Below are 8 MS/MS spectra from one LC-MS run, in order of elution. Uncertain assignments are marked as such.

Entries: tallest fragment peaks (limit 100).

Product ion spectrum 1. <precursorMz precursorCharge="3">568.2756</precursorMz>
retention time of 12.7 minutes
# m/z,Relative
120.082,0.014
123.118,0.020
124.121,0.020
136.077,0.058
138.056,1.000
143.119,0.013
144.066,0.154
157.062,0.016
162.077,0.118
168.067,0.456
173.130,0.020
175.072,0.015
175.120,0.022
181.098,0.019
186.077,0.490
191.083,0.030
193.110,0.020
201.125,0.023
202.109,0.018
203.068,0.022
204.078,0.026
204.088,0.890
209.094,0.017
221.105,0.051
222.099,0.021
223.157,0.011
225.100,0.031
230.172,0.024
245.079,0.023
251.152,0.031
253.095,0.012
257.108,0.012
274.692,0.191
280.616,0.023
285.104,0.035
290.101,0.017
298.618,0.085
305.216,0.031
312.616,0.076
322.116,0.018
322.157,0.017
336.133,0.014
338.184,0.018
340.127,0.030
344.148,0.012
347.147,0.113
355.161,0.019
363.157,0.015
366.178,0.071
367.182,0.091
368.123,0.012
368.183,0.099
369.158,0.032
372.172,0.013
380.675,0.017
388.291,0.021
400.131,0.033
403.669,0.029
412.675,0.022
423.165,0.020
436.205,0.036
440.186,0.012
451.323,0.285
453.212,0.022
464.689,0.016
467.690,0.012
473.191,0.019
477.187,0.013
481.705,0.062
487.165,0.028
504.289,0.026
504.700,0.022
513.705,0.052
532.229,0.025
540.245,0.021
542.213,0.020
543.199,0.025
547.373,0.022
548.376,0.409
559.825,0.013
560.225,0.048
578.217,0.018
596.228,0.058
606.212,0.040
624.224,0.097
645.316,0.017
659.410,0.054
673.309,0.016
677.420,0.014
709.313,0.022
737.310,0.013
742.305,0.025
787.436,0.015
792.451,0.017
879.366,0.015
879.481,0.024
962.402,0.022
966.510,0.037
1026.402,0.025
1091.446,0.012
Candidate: (ac)-MSRPYDSM(ox)EPK(tmtpro) - 75% or anything else - 25%
Fragment ions: 136.077 -> imm. Y, 274.692 -> y2^2+, 305.216 -> cleaved tag, 440.186 -> b7^2+, 451.323 -> y1, 504.700 -> b8-H2O^2+, 513.705 -> b8^2+, 548.376 -> y2, 578.217 -> b9^2+, 659.410 -> y3-H2O, 677.420 -> y3, 879.366 -> b7, 962.402 -> b8-CH4SO, 1026.402 -> b8, 1091.446 -> b9-CH4SO

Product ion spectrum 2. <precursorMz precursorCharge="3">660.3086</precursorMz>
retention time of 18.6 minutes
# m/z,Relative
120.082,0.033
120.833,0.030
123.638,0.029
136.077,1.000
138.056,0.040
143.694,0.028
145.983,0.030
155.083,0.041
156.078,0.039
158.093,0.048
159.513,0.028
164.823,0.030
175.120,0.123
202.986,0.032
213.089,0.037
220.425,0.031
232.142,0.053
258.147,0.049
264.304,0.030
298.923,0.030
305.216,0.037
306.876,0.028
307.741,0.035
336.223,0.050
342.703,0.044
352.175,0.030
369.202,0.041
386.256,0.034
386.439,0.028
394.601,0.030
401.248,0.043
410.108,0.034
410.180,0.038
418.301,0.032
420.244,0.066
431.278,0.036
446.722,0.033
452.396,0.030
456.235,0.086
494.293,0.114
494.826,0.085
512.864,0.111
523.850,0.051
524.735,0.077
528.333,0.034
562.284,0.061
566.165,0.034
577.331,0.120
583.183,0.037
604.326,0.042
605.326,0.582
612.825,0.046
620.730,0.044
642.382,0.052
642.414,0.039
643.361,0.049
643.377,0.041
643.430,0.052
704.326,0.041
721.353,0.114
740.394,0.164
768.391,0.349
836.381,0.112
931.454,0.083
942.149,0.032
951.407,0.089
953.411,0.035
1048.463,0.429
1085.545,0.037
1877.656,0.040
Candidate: (tmtpro)-DGQYYPDDQHSHGR - 99%
Fragment ions: 136.077 -> imm. Y, 158.093 -> y1-NH3, 175.120 -> y1, 213.089 -> internal-PD, 232.142 -> y2, 305.216 -> cleaved tag, 352.175 -> y3-NH3, 369.202 -> y3, 410.180 -> y7-NH3^2+, 420.244 -> b1, 456.235 -> y4, 524.735 -> y9^2+, 577.331 -> a3, 605.326 -> b3, 704.326 -> y6-NH3, 721.353 -> y6, 740.394 -> a4, 768.391 -> b4, 836.381 -> y7, 931.454 -> b5, 951.407 -> y8, 1048.463 -> y9

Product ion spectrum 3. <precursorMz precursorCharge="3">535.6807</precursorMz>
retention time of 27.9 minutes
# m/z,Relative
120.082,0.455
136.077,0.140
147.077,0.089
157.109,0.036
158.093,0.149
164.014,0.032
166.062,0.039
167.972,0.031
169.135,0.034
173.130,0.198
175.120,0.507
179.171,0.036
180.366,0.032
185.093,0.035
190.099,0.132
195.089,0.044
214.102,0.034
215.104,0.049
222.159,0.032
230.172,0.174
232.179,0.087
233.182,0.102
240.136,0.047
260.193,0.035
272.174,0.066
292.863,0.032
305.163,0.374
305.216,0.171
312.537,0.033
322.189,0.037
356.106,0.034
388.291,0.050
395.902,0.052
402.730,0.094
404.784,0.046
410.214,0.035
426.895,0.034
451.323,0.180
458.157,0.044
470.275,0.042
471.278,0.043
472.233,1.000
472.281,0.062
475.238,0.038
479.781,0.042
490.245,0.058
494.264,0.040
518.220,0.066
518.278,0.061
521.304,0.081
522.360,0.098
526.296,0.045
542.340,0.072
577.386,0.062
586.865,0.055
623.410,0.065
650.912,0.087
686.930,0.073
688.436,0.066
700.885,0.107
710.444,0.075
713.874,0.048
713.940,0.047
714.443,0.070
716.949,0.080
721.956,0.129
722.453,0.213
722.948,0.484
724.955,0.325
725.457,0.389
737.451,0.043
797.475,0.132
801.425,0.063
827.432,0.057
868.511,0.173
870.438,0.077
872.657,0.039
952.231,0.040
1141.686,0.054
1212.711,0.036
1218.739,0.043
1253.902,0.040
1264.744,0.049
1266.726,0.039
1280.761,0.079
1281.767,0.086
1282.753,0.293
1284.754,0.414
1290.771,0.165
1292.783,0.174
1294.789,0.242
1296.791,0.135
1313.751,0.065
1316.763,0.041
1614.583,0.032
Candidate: (tmtpro)-K(tmtpro)ASSTAK(tmtpro) - 90%
Fragment ions: 305.216 -> cleaved tag, 404.784 -> b2^2+, 451.323 -> y1, 522.360 -> y2, 542.340 -> b5^2+, 623.410 -> y3, 710.444 -> y4, 797.475 -> y5, 868.511 -> y6

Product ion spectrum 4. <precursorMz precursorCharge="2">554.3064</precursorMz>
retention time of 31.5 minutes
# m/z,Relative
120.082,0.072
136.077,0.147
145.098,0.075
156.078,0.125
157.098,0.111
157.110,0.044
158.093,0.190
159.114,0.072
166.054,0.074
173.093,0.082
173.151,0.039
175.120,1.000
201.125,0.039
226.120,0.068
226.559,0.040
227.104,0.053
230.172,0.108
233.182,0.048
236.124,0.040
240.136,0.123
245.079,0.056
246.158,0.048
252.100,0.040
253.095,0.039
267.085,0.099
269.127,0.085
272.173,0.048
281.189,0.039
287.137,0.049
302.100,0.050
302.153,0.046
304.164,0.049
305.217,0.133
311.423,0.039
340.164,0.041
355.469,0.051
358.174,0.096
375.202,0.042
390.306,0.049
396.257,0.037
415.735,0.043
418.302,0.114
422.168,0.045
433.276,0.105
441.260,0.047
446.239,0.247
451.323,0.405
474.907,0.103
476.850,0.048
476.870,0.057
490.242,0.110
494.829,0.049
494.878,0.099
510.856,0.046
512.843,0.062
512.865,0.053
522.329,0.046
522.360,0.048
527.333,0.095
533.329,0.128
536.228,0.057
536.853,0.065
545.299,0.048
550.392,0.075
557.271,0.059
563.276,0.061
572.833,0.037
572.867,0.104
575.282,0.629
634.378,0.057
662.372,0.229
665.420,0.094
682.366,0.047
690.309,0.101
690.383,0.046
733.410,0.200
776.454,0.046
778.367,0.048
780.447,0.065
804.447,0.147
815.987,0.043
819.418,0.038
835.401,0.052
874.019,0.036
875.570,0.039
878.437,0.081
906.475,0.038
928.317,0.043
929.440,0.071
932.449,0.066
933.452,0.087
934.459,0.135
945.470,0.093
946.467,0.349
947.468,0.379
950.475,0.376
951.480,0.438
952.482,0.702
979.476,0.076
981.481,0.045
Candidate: (tmtpro)-IDEAAER - 50% or (tmtpro)-LDEAAER - 50%
Fragment ions (top candidate): 157.110 -> y1-H2O, 158.093 -> y1-NH3, 175.120 -> y1, 287.137 -> y2-NH3, 304.164 -> y2, 305.217 -> cleaved tag, 358.174 -> y3-NH3, 375.202 -> y3, 390.306 -> a1, 418.302 -> b1, 446.239 -> y4, 533.329 -> b2, 545.299 -> parent-H2O^2+, 557.271 -> y5-H2O, 575.282 -> y5, 634.378 -> a3, 662.372 -> b3, 690.309 -> y6, 733.410 -> b4, 776.454 -> a5, 804.447 -> b5

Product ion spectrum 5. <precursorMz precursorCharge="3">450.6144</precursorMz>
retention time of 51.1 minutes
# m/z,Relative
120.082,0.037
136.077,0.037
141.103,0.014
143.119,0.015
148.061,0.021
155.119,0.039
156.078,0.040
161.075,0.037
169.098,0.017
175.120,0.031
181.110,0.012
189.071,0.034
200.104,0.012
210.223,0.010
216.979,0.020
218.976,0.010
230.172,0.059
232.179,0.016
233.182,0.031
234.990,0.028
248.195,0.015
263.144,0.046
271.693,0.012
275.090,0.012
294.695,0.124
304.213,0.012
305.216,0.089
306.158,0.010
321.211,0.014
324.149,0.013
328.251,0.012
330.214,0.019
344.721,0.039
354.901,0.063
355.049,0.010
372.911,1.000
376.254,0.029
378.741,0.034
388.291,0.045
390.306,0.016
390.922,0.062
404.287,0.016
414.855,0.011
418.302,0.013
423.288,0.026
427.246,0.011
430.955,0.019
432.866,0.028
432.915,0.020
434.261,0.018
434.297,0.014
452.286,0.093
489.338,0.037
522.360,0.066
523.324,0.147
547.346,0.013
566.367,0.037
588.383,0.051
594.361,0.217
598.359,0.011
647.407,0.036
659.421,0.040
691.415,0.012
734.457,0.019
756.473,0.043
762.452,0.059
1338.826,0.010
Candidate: (tmtpro)-FAAPAHK(tmtpro) - 98%
Fragment ions: 120.082 -> imm. F, 294.695 -> y2^2+, 305.216 -> cleaved tag, 306.158 -> internal-PAH, 330.214 -> y3^2+, 378.741 -> y4^2+, 434.297 -> y1-NH3, 452.286 -> b1, 523.324 -> b2, 566.367 -> a3, 588.383 -> y2, 594.361 -> b3, 659.421 -> y3, 691.415 -> b4, 734.457 -> a5, 756.473 -> y4, 762.452 -> b5

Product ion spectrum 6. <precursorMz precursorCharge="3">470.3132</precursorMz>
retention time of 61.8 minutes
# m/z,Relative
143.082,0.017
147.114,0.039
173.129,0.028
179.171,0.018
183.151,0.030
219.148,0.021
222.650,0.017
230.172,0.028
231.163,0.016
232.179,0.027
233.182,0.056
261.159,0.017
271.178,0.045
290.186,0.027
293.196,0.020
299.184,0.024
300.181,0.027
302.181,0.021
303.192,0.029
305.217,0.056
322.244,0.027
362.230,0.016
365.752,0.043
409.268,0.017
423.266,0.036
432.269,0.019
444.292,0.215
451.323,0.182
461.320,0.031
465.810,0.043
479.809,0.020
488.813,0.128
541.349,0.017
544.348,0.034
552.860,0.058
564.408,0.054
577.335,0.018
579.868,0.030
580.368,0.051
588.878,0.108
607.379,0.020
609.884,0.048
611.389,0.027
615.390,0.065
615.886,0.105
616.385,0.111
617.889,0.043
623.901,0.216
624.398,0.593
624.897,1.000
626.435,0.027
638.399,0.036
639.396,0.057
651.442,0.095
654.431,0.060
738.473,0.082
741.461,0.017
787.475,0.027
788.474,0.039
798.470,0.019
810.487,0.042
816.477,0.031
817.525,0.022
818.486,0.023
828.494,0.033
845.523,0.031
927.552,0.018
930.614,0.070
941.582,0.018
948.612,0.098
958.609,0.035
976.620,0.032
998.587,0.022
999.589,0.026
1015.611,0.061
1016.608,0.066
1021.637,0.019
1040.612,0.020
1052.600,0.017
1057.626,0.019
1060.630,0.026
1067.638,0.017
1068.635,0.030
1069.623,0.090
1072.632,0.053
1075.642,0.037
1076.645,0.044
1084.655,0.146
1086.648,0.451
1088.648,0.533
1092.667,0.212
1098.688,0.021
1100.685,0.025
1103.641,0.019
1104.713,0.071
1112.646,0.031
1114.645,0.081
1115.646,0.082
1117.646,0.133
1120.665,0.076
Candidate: (tmtpro)-RPLSSLK(tmtpro) - 90%
Fragment ions: 231.163 -> b1^2+, 271.178 -> b2-NH3^2+, 305.217 -> cleaved tag, 423.266 -> b5^2+, 451.323 -> y1, 461.320 -> b1, 465.810 -> y6-H2O^2+, 479.809 -> b6^2+, 541.349 -> b2-NH3, 564.408 -> y2, 651.442 -> y3, 654.431 -> b3-NH3, 738.473 -> y4, 741.461 -> b4-NH3, 817.525 -> a5, 828.494 -> b5-NH3, 845.523 -> b5, 930.614 -> a6, 941.582 -> b6-NH3, 948.612 -> y6, 958.609 -> b6

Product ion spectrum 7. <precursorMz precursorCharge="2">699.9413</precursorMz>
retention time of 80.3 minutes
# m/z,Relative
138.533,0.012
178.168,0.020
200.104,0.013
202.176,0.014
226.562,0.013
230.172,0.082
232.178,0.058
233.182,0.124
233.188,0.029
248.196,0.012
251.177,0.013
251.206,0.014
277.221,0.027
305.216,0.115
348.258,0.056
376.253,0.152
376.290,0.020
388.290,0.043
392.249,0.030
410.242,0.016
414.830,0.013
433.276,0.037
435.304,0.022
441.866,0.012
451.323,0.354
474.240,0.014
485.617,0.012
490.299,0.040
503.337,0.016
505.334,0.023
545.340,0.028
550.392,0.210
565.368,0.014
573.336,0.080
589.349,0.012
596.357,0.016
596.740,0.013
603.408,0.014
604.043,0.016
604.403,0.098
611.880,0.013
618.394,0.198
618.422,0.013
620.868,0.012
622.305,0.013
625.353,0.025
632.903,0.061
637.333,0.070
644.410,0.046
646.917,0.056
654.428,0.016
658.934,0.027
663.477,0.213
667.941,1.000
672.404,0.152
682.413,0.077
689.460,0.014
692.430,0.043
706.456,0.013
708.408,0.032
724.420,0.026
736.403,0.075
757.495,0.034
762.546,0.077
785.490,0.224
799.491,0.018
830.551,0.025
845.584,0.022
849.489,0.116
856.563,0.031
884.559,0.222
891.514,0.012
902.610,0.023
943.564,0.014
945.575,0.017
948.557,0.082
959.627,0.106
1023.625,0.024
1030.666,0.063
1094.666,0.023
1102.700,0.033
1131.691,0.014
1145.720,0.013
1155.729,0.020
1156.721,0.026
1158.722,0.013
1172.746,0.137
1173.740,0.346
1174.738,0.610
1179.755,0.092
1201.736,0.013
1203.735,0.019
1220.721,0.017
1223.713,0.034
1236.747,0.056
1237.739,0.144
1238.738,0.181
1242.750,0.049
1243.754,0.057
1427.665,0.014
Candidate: (tmtpro)-AGGM(ox)VLVK(tmtpro) - 99%
Fragment ions: 305.216 -> cleaved tag, 348.258 -> a1, 376.253 -> b1, 433.276 -> b2, 451.323 -> y1, 490.299 -> b3, 550.392 -> y2, 573.336 -> b4-CH4SO, 637.333 -> b4, 663.477 -> y3, 667.941 -> parent-CH4SO^2+, 672.404 -> b5-CH4SO, 708.408 -> a5, 736.403 -> b5, 762.546 -> y4, 785.490 -> b6-CH4SO, 845.584 -> y5-CH4SO, 849.489 -> b6, 884.559 -> b7-CH4SO, 902.610 -> y6-CH4SO, 948.557 -> b7, 959.627 -> y7-CH4SO, 1023.625 -> y7

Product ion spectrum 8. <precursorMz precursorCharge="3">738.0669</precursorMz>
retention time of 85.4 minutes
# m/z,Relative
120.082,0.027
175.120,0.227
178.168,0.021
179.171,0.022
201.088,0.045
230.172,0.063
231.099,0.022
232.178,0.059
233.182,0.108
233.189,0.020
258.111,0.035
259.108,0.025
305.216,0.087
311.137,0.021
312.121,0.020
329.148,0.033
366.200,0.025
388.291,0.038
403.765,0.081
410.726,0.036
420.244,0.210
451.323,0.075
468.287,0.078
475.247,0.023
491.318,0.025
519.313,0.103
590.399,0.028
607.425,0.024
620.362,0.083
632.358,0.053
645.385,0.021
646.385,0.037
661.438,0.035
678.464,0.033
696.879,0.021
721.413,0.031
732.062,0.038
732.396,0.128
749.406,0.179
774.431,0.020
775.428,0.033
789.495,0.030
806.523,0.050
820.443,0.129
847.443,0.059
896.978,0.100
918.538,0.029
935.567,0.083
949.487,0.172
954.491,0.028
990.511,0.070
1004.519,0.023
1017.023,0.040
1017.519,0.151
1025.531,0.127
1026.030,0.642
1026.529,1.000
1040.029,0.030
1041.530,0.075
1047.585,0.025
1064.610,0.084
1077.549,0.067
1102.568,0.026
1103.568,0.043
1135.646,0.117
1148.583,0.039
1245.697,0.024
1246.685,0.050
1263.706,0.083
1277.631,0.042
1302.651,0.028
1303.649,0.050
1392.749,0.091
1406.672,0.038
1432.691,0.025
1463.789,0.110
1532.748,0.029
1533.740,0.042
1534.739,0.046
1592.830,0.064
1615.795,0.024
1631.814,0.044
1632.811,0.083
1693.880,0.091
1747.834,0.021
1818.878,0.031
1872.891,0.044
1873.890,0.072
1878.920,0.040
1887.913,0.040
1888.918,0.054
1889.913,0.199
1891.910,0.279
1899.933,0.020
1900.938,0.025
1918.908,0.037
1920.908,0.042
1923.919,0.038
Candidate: (tmtpro)-DVTEAEQAEEQAK(tmtpro)R - 99%
Fragment ions: 175.120 -> y1, 305.216 -> cleaved tag, 311.137 -> internal-AEQ-H2O, 329.148 -> internal-AEQ, 403.765 -> y4^2+, 420.244 -> b1, 468.287 -> y5^2+, 491.318 -> a2, 519.313 -> b2, 590.399 -> y2-NH3, 607.425 -> y2, 620.362 -> b3, 632.358 -> y8^2+, 661.438 -> y3-NH3, 678.464 -> y3, 696.879 -> y9^2+, 721.413 -> a4, 732.062 -> parent-H2O^3+, 732.396 -> y10^2+, 749.406 -> b4, 789.495 -> y4-NH3, 806.523 -> y4, 820.443 -> b5, 847.443 -> y12^2+, 896.978 -> y13^2+, 918.538 -> y5-NH3, 935.567 -> y5, 949.487 -> b6, 1047.585 -> y6-NH3, 1064.610 -> y6, 1077.549 -> b7, 1135.646 -> y7, 1148.583 -> b8, 1245.697 -> y8-H2O, 1246.685 -> y8-NH3, 1263.706 -> y8, 1277.631 -> b9, 1392.749 -> y9, 1406.672 -> b10, 1463.789 -> y10, 1534.739 -> b11, 1592.830 -> y11, 1693.880 -> y12

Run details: organism=Mus musculus. Hippocampal tissue fractions run on short gels, in-gel trypsin digestion, TMT18-plex labelling, pooled, basic pH RP fractionation, nano C18 90 min gradient LC-MS/MS on Orbitrap Exploris 480, data-dependent HCD. Recorded for this sample: run type: fraction series; material: hippocampus; fraction: 15. Peptides were generated by digestion with trypsin. Data were collected with HCD fragmentation on Orbitrap Exploris 480.